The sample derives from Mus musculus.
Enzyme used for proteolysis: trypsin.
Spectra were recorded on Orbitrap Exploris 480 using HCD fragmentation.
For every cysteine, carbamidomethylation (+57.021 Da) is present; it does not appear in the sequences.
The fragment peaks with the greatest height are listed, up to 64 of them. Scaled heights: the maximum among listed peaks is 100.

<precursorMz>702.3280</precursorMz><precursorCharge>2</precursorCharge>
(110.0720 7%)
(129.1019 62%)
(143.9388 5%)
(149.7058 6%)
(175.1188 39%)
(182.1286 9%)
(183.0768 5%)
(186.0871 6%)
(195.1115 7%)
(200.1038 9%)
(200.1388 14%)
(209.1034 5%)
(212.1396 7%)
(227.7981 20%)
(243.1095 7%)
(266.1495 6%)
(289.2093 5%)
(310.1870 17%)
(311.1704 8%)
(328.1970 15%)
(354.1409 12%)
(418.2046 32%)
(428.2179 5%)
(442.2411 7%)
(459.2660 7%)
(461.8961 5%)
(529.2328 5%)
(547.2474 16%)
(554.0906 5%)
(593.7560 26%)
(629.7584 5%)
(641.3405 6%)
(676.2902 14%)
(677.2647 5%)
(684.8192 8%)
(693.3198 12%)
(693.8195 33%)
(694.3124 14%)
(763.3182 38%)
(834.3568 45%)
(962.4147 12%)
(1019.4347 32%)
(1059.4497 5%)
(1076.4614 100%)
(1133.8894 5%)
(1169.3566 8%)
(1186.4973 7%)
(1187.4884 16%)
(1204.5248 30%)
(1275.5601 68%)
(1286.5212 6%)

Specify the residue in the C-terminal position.
Residue: arginine (R).

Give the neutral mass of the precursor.
1402.641 Da, the result of (m/z minus 1.00728) times 2.

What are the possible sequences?
KAQGGQASEEGADR
Certainty: firm, 99%

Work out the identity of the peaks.
175.1188 [y1] | 418.2046 [y4] | 547.2474 [y5] | 676.2902 [y6] | 763.3182 [y7] | 834.3568 [y8] | 962.4147 [y9] | 1019.4347 [y10] | 1076.4614 [y11] | 1204.5248 [y12] | 1275.5601 [y13] | 200.1388 [b2] | 328.1970 [b3] | 442.2411 [b5] | 641.3405 [b7] | 529.2328 [y5-H2O] | 1059.4497 [y11-NH3] | 1186.4973 [y12-H2O] | 1187.4884 [y12-NH3] | 593.7560 [y12-H2O^2] | 629.7584 [y13-NH3^2] | 182.1286 [b2-H2O] | 310.1870 [b3-H2O] | 311.1704 [b3-NH3] | 693.3198 [prec-H2O^2] | 693.8195 [prec-NH3^2] | 186.0871 [internal QG] | 200.1038 [internal AQ] | 243.1095 [internal QGG]

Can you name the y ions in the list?
y1, y4, y5, y6, y7, y8, y9, y10, y11, y12 and y13.

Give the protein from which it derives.
Cell growth-regulating nucleolar protein (Lyar, Q08288), residues 246 to 259.